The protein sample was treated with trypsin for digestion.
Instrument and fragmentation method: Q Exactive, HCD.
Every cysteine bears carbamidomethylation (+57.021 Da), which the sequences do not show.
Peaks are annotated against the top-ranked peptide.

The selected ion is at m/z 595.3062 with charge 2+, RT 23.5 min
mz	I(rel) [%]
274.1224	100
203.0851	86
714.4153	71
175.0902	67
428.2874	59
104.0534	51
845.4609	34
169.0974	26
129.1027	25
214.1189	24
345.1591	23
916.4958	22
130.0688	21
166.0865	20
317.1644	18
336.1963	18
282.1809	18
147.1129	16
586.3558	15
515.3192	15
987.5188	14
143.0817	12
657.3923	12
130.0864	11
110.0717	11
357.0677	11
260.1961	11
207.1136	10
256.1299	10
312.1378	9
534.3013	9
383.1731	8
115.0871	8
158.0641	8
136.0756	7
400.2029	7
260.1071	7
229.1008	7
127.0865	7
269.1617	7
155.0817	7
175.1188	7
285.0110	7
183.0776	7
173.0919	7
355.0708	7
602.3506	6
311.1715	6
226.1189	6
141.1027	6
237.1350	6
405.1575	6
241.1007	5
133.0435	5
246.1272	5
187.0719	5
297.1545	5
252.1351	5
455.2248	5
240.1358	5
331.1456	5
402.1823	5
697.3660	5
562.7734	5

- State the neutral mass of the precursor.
  Result 1188.598 Da; calc: (m/z − 1.00728) × 2.

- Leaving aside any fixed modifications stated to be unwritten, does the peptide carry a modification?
  Negative.

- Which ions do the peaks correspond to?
  147.1129 = y1, 260.1961 = y2, 428.2874 = y4, 515.3192 = y5, 586.3558 = y6, 657.3923 = y7, 714.4153 = y8, 845.4609 = y9, 916.4958 = y10, 203.0851 = b2, 274.1224 = b3, 345.1591 = b4, 129.1027 = y1-H2O, 130.0864 = y1-NH3, 175.0902 = a2, 246.1272 = a3, 317.1644 = a4, 115.0871 = internal AA-CO, 141.1027 = internal PA-CO, 143.0817 = internal AA, 169.0974 = internal PA, 214.1189 = internal AAA, 256.1299 = internal ASP, 260.1071 = internal AMG, 282.1809 = internal PAL, 331.1456 = internal AAMG, 104.0534 = imm(M)

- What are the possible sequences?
  1. MAAAMGAASPALK (confidence 99%)